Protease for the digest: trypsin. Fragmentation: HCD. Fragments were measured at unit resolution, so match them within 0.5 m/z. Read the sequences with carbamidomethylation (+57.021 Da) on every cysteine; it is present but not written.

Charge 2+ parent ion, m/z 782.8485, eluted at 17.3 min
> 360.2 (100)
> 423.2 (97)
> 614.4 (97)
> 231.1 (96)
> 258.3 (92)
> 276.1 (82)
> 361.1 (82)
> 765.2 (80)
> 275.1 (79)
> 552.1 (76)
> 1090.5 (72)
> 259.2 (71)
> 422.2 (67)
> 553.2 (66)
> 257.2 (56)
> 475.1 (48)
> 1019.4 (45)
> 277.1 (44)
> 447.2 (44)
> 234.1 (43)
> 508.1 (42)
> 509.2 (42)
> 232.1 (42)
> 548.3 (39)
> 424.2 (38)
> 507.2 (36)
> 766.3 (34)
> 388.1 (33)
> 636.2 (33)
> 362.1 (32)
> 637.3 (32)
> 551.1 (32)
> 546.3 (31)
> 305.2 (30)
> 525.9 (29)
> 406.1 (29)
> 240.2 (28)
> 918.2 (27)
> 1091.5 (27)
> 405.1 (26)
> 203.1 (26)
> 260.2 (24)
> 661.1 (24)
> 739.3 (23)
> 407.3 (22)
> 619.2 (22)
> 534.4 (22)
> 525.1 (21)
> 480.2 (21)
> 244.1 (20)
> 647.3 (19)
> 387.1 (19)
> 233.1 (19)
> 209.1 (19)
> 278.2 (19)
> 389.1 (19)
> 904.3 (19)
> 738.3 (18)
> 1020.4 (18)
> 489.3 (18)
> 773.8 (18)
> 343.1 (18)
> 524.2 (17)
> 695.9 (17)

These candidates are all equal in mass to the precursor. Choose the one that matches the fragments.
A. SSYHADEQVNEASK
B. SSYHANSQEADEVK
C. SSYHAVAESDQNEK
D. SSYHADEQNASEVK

SSYHADEQVNEASK, choice A. b and y ion matches: 16 for A, 7 for B, 10 for C and 13 for D.

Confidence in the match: near certain, 99%
Fragment ions: 234.1 (y2+), 305.2 (y3+), 388.1 (y7++), 447.2 (a4+), 475.1 (b4+), 546.3 (b5+), 548.3 (y5+), 614.4 (y11++), 647.3 (y6+), 695.9 (y12++), 739.3 (y13++), 773.8 (precursor-H2O++), 904.3 (y8+), 918.2 (b8+), 1019.4 (y9+), 1020.4 (y9+ M+1), 1090.5 (y10+), 1091.5 (y10+ M+1)